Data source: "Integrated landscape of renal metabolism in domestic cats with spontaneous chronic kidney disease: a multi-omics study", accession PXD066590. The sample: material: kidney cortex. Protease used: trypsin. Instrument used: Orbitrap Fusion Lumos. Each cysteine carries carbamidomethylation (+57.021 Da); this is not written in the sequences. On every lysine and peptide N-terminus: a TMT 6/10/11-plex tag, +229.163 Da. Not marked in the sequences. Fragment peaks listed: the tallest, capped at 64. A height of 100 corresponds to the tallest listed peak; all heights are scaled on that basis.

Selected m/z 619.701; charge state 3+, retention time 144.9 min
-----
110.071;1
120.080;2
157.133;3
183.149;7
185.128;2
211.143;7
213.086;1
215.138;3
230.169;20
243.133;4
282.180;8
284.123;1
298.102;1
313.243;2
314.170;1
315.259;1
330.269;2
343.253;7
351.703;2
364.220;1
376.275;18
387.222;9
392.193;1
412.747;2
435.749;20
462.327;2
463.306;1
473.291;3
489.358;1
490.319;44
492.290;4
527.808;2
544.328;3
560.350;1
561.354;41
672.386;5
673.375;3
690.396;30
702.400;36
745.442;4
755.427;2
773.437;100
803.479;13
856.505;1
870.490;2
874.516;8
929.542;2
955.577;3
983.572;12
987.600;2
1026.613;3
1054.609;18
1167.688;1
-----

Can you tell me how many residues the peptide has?
It contains 13 residues.

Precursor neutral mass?
The expression (m/z − 1.00728) × 3 evaluates to 1856.081 Da.

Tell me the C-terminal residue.
Residue: lysine (K).

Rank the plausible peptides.
LFPDAPLALEANK
Posterior probability: 0.99

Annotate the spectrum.
b5 773.44; b2 490.32; y3 561.35; b4 702.40; y4 690.40; cleaved tag 230.17; b8 1054.61; y1 376.28; y5 803.48; b7 983.57; y6 874.52; internal-APL 282.18; internal-PL 211.14; b1 343.25; internal-PL-CO 183.15; y4-H2O 672.39; a5 745.44; internal-LE 243.13; internal-LA-CO 157.13; y2-NH3 473.29; y4-NH3 673.38; y3-NH3 544.33; a7 955.58; internal-LE-CO 215.14; a8 1026.61; internal-LA 185.13; b5-H2O 755.43; y7 987.60; b6 870.49; F immonium 120.08; a2 462.33; a1 315.26; y6-H2O 856.51; internal-PD 213.09; internal-PDA 284.12; internal-ALE 314.17; b9 1167.69

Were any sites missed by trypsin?
It has none.

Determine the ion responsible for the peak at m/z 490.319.
The signal at m/z 490.319 is annotated b2: the first 2 residues (LF), charge 1+.

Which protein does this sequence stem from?
Interleukin enhancer binding factor 3 (ILF3, A0ABI7Y749), residues 588 to 600.